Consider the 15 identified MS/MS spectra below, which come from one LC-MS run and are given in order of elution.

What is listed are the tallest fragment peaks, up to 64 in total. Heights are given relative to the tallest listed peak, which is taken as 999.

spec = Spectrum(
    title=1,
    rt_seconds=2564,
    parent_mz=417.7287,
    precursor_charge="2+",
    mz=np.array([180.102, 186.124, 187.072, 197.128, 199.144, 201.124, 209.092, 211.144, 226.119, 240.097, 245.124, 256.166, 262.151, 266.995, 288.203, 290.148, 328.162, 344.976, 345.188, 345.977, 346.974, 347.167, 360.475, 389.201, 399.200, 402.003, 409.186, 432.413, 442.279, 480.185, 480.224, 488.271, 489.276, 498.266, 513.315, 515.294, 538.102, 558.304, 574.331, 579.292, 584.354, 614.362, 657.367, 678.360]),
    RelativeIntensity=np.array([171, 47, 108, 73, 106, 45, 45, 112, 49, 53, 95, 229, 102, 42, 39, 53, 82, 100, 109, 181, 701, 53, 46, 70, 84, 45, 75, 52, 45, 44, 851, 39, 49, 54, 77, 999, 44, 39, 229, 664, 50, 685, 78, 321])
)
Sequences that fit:
* GVVVAM[Oxidation]SR, 0.99
Modified residues: oxidation on M6 | Chemical formula: C34H63N11O11S
Fragment matches: 262.151 = y2, 409.186 = y3, 480.224 = y4, 579.292 = y5, 290.148 = y5^2, 678.360 = y6, 256.166 = b3, 245.124 = y2-17, 345.188 = y3-64, 515.294 = y5-64, 614.362 = y6-64

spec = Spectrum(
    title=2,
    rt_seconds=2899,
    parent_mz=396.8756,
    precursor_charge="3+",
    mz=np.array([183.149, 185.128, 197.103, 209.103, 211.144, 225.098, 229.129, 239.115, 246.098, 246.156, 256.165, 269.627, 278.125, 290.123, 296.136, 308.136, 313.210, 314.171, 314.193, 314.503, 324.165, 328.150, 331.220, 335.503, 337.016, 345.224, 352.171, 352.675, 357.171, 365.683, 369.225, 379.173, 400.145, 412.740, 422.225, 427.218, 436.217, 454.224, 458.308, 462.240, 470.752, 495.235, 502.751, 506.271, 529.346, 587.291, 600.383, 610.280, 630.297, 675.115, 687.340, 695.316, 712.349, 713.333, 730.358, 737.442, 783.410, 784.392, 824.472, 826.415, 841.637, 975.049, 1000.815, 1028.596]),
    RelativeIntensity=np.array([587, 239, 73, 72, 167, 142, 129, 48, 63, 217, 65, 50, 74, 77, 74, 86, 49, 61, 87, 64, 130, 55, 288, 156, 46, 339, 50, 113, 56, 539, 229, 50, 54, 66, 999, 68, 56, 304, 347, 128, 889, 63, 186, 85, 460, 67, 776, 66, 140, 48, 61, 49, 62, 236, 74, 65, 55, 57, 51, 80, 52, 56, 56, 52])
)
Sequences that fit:
* LAPLM[Oxidation]SNDRR, 0.90
Modified residues: oxidation on M5 | Chemical formula: C48H85N17O16S
Fragment matches: 331.220 = y2, 324.165 = y5^2, 454.224 = y7^2, 502.751 = y8^2, 335.503 = y8^3, 185.128 = b2, 313.210 = y2-18, 314.193 = y2-17, 630.297 = y5-17, 730.358 = y6-64, 422.225 = y7-64^2, 470.752 = y8-64^2
Probable second peptide in the scan: GGM[Oxidation]TSHAALVAR, 3+, precursor 396.20. Ions: 246.156 = y2, 345.224 = y3, 458.308 = y4, 529.346 = y5, 600.383 = y6, 737.442 = y7, 824.472 = y8

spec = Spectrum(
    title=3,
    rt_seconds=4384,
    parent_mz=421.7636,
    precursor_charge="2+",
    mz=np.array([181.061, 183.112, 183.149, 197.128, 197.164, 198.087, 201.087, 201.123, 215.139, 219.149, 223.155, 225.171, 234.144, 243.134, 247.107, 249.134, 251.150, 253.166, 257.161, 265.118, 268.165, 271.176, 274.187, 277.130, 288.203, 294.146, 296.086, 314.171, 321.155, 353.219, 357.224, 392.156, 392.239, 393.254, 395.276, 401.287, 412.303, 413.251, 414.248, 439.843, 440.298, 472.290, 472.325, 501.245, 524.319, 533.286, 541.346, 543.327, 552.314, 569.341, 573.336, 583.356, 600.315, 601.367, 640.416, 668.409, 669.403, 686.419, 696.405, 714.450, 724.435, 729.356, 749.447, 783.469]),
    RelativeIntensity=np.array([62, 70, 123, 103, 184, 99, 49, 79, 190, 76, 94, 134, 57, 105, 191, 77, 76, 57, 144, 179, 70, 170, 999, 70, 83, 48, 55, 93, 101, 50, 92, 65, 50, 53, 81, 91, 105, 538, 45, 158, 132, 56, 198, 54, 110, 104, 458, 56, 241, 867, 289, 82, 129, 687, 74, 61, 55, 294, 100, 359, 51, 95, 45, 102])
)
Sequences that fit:
* RLGIEVR, 0.99
Modified residues: none | Chemical formula: C36H67N13O10
Fragment matches: 274.187 = y2, 573.336 = y5, 686.419 = y6, 440.298 = b4, 569.341 = b5, 668.409 = b6, 257.161 = y2-17, 253.166 = b2-17, 552.314 = b5-17, 412.303 = a4, 541.346 = a5, 640.416 = a6, 413.251 = prec-17^2

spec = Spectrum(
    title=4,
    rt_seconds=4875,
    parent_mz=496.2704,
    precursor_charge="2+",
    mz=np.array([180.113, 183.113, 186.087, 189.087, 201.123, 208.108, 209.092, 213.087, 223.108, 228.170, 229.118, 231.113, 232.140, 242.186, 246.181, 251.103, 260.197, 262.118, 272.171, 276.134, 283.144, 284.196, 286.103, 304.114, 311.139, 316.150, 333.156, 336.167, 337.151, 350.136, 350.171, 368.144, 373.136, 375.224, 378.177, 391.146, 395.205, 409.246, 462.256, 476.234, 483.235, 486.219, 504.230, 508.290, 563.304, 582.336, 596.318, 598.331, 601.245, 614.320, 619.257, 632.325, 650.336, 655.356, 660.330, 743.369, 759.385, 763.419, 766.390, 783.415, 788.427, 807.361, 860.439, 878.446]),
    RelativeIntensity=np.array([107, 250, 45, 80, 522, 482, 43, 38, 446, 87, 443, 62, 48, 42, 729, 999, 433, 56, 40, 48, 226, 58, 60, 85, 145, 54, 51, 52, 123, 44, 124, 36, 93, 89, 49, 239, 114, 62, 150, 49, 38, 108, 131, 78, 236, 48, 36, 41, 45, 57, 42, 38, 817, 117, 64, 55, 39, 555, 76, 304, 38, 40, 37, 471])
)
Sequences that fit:
* LDISTSDIK, 0.99
Modified residues: none | Chemical formula: C42H74N10O17
Fragment matches: 260.197 = y2, 375.224 = y3, 462.256 = y4, 563.304 = y5, 650.336 = y6, 763.419 = y7, 878.446 = y8, 229.118 = b2, 242.186 = y2-18, 632.325 = y6-18, 860.439 = y8-18, 201.123 = a2, 286.103 = internal TSD-18, 304.114 = internal TSD, 316.150 = internal DIS, 391.146 = internal STSD

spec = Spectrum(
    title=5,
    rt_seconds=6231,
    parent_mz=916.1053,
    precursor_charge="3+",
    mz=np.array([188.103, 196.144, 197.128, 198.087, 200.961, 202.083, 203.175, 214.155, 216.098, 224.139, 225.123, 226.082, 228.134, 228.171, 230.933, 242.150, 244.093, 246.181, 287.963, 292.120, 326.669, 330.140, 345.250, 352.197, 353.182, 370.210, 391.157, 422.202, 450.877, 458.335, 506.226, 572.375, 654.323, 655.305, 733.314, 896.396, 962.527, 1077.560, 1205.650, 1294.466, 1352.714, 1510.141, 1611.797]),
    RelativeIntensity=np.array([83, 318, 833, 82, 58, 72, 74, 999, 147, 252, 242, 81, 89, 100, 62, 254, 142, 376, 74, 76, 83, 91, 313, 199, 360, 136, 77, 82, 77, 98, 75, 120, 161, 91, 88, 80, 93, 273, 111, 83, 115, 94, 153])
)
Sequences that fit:
* QIQSTNSQM[Oxidation]TSGDFKDFNENIVVK, 0.90
Modified residues: oxidation on M9 | Chemical formula: C116H184N32O43S
Fragment matches: 246.181 = y2, 345.250 = y3, 458.335 = y4, 572.375 = y5, 962.527 = y8, 1077.560 = y9, 1205.650 = y10, 1352.714 = y11, 1611.797 = y14, 242.150 = b2, 370.210 = b3, 228.171 = y2-18, 224.139 = b2-18, 225.123 = b2-17, 352.197 = b3-18, 353.182 = b3-17, 654.323 = b6-18, 655.305 = b6-17, 214.155 = a2, 188.103 = internal QS-28, 198.087 = internal QS-18, 202.083 = internal NS, 216.098 = internal QS, 226.082 = internal NE-18, 228.134 = internal NI, 244.093 = internal NE, 330.140 = internal NSQ, 506.226 = internal DFKD

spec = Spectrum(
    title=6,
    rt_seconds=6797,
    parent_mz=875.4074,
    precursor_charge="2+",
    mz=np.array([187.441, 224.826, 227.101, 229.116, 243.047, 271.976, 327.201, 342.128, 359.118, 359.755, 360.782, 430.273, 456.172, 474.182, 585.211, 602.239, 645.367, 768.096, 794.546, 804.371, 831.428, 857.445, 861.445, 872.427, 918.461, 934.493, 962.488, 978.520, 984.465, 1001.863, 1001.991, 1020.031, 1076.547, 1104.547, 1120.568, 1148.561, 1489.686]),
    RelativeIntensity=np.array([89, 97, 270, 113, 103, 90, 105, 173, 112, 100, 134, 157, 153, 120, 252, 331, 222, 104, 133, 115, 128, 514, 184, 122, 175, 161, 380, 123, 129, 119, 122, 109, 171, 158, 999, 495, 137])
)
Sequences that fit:
* LREFVSETWPEDNQ, 0.90
Modified residues: none | Chemical formula: C77H112N20O27
Fragment matches: 602.239 = y5, 645.367 = b5, 861.445 = b7, 962.488 = b8, 1148.561 = b9, 1489.686 = b12, 359.118 = y3-17, 585.211 = y5-17, 934.493 = a8, 1120.568 = a9, 342.128 = internal PED, 456.172 = internal PEDN

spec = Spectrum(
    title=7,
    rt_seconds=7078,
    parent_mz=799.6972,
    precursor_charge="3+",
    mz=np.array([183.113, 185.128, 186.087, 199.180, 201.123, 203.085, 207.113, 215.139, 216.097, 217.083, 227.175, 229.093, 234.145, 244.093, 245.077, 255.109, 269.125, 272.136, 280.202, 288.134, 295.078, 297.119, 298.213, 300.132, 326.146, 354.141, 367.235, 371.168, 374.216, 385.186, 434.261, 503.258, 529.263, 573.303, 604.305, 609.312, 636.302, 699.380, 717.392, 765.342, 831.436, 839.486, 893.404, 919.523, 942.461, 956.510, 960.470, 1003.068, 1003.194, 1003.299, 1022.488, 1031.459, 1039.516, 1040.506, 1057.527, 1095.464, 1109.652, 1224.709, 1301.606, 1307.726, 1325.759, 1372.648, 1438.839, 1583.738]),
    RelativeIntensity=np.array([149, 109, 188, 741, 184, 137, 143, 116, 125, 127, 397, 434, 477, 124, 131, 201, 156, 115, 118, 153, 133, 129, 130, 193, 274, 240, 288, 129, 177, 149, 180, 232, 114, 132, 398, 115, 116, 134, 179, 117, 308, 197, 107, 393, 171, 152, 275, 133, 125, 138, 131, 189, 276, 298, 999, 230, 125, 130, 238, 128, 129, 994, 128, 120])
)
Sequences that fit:
* LTNTVDVMDEAISDQEDQM[Oxidation]VK, 0.90
Modified residues: oxidation on M19 | Chemical formula: C97H161N25O41S2
Fragment matches: 636.302 = y5, 765.342 = y6, 893.404 = y7, 1095.464 = y9, 215.139 = b2, 1031.459 = y9-64

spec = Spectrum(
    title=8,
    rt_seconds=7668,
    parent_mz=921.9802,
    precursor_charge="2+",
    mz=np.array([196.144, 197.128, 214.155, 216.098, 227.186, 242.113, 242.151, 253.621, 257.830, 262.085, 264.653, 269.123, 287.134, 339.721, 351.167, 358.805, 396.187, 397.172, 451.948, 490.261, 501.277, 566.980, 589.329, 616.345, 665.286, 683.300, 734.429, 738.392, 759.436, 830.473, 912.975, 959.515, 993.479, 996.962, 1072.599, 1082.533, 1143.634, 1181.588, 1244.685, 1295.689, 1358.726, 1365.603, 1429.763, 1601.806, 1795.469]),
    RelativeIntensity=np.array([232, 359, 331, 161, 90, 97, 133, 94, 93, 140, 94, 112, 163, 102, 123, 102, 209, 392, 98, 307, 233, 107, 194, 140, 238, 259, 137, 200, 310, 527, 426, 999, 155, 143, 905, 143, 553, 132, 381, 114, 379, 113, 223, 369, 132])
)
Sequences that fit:
* QLGDANTAIEAGLVSVER, 0.99
Modified residues: none | Chemical formula: C77H131N23O29
Fragment matches: 490.261 = y4, 589.329 = y5, 759.436 = y7, 830.473 = y8, 959.515 = y9, 1072.599 = y10, 1143.634 = y11, 1244.685 = y12, 1358.726 = y13, 1429.763 = y14, 1601.806 = y16, 242.151 = b2, 287.134 = y2-17, 396.187 = b4-18, 397.172 = b4-17, 683.300 = b7-17, 214.155 = a2, 912.975 = prec-18^2, 216.098 = internal NT

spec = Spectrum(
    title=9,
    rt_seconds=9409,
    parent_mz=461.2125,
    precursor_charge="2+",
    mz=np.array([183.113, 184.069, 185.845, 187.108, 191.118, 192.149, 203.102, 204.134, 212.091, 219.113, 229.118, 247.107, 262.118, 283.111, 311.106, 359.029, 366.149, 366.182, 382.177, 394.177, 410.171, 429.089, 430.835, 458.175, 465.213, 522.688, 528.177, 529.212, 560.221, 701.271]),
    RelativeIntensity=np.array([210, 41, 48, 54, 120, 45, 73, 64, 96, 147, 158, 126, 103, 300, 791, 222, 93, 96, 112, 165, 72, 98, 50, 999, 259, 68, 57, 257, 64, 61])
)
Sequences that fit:
* M[Oxidation]YFAFNL, 0.85
Modified residues: oxidation on M1 | Chemical formula: C45H60N8O11S
Fragment matches: 311.106 = b2, 458.175 = b3, 529.212 = b4, 229.118 = y2-17, 247.107 = b2-64, 394.177 = b3-64, 465.213 = b4-64, 283.111 = a2, 191.118 = internal FA-28, 219.113 = internal FA, 262.118 = internal FN, 366.182 = internal FAF, 382.177 = internal YFA

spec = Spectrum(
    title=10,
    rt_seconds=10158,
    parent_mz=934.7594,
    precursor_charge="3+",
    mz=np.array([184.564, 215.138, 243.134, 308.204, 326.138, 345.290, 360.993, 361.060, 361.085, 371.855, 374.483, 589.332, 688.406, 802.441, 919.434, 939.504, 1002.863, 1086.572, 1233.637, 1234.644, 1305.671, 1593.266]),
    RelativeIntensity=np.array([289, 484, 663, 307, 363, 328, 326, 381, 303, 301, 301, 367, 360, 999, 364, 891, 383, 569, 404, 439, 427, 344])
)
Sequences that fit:
* LEM[Oxidation]NEDYTLDEEAFFHNVETALR, 0.90
Modified residues: oxidation on M3 | Chemical formula: C122H180N30O44S
Fragment matches: 589.332 = y5, 688.406 = y6, 802.441 = y7, 939.504 = y8, 1086.572 = y9, 1233.637 = y10, 243.134 = b2, 215.138 = a2, 1234.644 = y10 iso1

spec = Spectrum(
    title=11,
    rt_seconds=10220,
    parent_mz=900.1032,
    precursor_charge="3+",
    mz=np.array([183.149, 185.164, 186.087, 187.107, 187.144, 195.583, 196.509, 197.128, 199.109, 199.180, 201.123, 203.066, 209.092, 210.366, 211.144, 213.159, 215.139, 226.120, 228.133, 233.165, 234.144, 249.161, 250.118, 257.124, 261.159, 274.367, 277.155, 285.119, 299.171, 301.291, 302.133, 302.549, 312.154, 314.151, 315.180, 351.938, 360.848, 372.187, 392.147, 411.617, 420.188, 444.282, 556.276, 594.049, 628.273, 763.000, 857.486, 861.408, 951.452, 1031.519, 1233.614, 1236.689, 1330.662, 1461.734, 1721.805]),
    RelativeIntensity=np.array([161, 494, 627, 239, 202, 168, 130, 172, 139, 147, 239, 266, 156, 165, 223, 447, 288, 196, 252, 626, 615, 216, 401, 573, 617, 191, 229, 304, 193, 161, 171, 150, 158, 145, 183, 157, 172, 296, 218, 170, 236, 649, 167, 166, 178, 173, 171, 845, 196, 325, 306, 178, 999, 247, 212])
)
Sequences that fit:
* SDVSNTLFIFDEPTTGLHFDDISK, 0.90
Modified residues: none | Chemical formula: C121H180N28O42
Fragment matches: 234.144 = y2, 861.408 = y7, 1031.519 = y9, 1233.614 = y11, 1330.662 = y12, 1721.805 = y15, 203.066 = b2, 302.133 = b3, 392.147 = internal FDE

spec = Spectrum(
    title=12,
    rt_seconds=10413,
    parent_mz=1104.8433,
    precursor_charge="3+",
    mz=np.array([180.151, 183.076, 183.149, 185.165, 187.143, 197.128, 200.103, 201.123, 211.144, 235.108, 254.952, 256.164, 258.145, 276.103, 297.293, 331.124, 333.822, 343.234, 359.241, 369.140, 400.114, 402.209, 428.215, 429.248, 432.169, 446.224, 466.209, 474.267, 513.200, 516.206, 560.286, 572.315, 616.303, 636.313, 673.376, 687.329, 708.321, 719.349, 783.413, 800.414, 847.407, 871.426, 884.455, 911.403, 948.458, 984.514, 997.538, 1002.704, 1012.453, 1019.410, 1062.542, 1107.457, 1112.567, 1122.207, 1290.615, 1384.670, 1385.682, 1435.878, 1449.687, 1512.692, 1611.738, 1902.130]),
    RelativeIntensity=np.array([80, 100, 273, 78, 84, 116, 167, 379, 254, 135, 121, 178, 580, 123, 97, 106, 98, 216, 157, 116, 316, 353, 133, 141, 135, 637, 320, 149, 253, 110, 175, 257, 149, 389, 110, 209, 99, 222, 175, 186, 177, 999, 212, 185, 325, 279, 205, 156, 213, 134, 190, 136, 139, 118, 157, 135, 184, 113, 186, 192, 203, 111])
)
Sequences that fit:
* AAITSDQIAQAADFFSYGTNDLTQM[Oxidation]GLGM[Oxidation]SR, 0.90
Modified residues: oxidation on M25 and oxidation on M29 | Chemical formula: C140H218N38O51S2
Fragment matches: 466.209 = y4, 636.313 = y6, 911.403 = y8, 1012.453 = y9, 1512.692 = y14, 256.164 = b3, 687.329 = b7, 800.414 = b8, 402.209 = y4-64, 572.315 = y6-64, 719.349 = y7-64, 847.407 = y8-64, 948.458 = y9-64, 1290.615 = y12-64, 1611.738 = y15-64, 1385.682 = b14-18

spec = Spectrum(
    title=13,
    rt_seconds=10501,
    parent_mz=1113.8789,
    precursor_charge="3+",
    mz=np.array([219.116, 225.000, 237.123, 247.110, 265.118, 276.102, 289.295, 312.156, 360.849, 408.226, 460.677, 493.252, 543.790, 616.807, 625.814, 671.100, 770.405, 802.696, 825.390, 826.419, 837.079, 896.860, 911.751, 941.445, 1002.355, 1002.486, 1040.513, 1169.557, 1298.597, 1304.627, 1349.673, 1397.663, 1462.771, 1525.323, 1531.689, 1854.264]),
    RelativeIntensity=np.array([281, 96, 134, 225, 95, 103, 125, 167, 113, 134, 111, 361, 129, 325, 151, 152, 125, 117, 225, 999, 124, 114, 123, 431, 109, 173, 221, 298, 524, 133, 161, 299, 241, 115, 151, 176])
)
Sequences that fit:
* M[Oxidation]VEAIQHPNITVLTYSEVEEVDGYIGNFR, 0.90
Modified residues: oxidation on M1 | Chemical formula: C148H227N37O49S
Fragment matches: 493.252 = y4, 826.419 = y7, 941.445 = y8, 1040.513 = y9, 1169.557 = y10, 1298.597 = y11, 1397.663 = y12, 247.110 = b2, 825.390 = b7, 625.814 = b11^2, 1349.673 = b12, 1462.771 = b13, 312.156 = b3-64, 616.807 = b11-18^2, 219.116 = a2, 237.123 = internal TY-28, 265.118 = internal TY

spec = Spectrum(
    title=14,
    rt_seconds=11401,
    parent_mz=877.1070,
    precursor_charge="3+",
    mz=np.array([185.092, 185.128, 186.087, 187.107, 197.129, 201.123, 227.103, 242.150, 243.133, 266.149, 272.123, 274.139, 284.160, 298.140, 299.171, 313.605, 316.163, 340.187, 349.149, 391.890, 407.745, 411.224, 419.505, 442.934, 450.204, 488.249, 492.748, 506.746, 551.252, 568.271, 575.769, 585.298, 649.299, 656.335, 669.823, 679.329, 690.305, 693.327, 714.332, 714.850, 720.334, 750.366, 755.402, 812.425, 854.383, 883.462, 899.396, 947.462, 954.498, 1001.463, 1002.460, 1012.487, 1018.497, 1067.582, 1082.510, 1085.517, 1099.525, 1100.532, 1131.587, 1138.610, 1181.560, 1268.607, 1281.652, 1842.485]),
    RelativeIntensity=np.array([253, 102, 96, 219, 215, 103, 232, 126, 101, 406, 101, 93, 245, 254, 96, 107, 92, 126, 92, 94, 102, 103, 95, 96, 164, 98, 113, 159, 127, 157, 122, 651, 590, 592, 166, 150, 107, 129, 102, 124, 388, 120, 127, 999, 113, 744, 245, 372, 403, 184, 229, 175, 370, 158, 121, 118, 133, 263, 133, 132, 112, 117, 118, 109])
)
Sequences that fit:
* GEHNLYNALSSVAAALAAGVAPETM[Oxidation]R, 0.90
Modified residues: oxidation on M25 | Chemical formula: C112H181N33O38S
Fragment matches: 649.299 = y5, 720.334 = y6, 947.462 = y9, 1018.497 = y10, 1131.587 = y11, 551.252 = b5, 899.396 = b8, 450.204 = b8^2, 1012.487 = b9, 506.746 = b9^2, 1099.525 = b10, 488.249 = y4-64, 585.298 = y5-64, 656.335 = y6-64, 755.402 = y7-64, 812.425 = y8-64, 883.462 = y9-64, 954.498 = y10-64, 1001.463 = y10-17, 1067.582 = y11-64, 349.149 = b6-17^2, 669.823 = b13-18^2, 242.150 = internal VAA, 274.139 = internal SSV, 298.140 = internal APE, 299.171 = internal NAL, 1002.460 = y10-17 iso1

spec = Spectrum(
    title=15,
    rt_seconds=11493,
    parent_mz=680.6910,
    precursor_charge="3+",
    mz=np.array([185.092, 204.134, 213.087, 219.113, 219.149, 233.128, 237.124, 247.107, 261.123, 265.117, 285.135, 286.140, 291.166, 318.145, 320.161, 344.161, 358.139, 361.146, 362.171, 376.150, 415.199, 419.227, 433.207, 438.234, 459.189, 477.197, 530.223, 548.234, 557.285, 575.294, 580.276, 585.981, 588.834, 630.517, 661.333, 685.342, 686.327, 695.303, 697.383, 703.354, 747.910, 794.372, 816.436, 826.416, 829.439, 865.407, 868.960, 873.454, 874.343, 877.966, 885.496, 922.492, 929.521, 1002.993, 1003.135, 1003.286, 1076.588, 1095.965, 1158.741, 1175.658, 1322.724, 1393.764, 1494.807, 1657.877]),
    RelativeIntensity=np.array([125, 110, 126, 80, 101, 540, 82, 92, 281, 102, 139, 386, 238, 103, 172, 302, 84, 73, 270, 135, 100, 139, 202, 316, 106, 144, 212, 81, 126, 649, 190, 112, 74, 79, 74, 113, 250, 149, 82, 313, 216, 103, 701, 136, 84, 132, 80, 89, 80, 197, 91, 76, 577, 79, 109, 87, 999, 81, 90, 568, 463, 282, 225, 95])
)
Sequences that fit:
* VADPYTAFVFILQHFSGK, 0.99
Modified residues: none | Chemical formula: C99H142N22O25
Fragment matches: 204.134 = y2, 291.166 = y3, 438.234 = y4, 575.294 = y5, 703.354 = y6, 816.436 = y7, 929.521 = y8, 1076.588 = y9, 1175.658 = y10, 1322.724 = y11, 1393.764 = y12, 697.383 = y12^2, 1494.807 = y13, 747.910 = y13^2, 1657.877 = y14, 829.439 = y14^2, 877.966 = y15^2, 286.140 = b3, 865.407 = b8, 557.285 = y5-18, 685.342 = y6-18, 686.327 = y6-17, 868.960 = y15-18^2, 185.092 = internal DP-28, 213.087 = internal DP, 219.113 = internal AF, 233.128 = internal PY-28, 237.124 = internal YT-28, 247.107 = internal YT-18, 261.123 = internal PY, 265.117 = internal YT, 285.135 = internal HF, 320.161 = internal TAF, 344.161 = internal PYT-18, 362.171 = internal PYT, 376.150 = internal DPY, 419.227 = internal TAFV, 433.207 = internal PYTA, 477.197 = internal DPYT, 580.276 = internal PYTAF

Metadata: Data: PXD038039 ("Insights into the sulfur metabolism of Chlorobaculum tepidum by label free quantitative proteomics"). Biological source: Chlorobaculum tepidum TLS. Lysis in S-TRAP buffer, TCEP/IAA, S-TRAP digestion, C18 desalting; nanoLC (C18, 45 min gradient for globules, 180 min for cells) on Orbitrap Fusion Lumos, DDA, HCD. The sample: material: whole cell lysate; time: 40 hours post incubation. Proteolytic enzyme: trypsin. The fragmentation method was HCD.